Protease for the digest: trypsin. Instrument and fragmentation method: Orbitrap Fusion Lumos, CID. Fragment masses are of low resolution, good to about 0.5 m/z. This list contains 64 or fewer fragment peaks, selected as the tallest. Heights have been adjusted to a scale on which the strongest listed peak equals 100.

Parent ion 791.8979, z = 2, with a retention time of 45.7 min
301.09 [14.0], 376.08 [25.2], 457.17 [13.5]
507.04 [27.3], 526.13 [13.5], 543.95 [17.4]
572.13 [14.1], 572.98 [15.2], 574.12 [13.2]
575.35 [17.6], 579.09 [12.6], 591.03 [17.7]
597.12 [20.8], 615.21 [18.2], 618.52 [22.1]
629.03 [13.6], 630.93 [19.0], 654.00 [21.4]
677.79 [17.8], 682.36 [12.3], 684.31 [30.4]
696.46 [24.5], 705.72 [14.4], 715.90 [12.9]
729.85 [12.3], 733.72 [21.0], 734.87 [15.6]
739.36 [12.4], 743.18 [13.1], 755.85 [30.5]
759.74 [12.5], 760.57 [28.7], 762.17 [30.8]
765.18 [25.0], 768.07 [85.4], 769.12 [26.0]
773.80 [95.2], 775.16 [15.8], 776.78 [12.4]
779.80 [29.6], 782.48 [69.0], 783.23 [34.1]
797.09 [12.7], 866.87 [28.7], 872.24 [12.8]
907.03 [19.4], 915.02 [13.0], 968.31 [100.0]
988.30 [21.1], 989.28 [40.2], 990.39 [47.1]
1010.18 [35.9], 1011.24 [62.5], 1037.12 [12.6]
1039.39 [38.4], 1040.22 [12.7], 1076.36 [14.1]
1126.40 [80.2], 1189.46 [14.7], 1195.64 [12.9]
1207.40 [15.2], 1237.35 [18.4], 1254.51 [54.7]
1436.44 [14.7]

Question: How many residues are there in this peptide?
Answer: Peptide length = 15 residues.

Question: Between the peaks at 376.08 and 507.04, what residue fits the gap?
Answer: Gap: 130.96 | Match: methionine (M) | Residue mass: 131.04

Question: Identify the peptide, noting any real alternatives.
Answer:
1. TAGVQSATVNFMTQK	99%

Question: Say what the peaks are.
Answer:
mz,ion
376.08,y3
507.04,y4
768.07,y6
968.31,y8
1039.39,y9
1126.40,y10
1254.51,y11
705.72,y13 2+
457.17,b5
615.21,b7
1076.36,b11
1207.40,b12
1436.44,b14
526.13,b6-H2O
597.12,b7-H2O
1189.46,b12-H2O
301.09,a4
782.48,prec-H2O 2+
769.12,y6 iso1
1040.22,y9 iso1

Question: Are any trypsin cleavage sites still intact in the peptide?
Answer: None present.

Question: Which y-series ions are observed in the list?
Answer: y3, y4, y6, y8, y9, y10, y11 and y13.